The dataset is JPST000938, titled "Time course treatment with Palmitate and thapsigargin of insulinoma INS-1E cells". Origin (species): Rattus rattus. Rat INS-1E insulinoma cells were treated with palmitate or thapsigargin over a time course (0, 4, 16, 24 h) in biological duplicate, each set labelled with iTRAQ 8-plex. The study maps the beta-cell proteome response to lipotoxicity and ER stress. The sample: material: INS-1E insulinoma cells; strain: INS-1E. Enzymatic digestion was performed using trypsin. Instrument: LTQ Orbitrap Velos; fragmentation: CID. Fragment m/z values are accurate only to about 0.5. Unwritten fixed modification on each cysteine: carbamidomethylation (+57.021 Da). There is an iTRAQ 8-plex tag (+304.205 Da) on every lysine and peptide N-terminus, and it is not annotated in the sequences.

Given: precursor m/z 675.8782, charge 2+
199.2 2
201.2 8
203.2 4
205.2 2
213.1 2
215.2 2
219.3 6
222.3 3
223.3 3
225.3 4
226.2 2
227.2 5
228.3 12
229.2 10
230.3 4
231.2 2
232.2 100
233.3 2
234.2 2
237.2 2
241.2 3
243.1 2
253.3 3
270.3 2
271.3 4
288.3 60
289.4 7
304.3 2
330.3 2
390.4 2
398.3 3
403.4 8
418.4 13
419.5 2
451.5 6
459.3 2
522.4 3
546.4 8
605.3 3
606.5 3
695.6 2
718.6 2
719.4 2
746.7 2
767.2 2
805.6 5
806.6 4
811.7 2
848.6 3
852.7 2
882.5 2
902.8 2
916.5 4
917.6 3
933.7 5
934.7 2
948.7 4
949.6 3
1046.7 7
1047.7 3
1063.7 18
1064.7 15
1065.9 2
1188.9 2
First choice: LQSLSDDLR
Estimated confidence: 0.99
Other candidates: none in contention
Molecular formula: C50[13C]7H99N16[15N]O20
Precursor error: -2.9 ppm
Intensity explained: 41%
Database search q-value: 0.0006
Neutral mass: 1349.742 Da
Explained peaks:
ion	m/z
y2-H2O	270.3
y2-NH3	271.3
y2	288.3
a1	390.4
y3	403.4
b1	418.4
b1 M+1	419.5
b2	546.4
y5	605.3
b4	746.7
y7	805.6
y8-NH3	916.5
y8	933.7
y8 M+1	934.7
b6	948.7
b6 M+1	949.6
b7-NH3	1046.7
b7-NH3 M+1	1047.7
b7	1063.7
b7 M+1	1064.7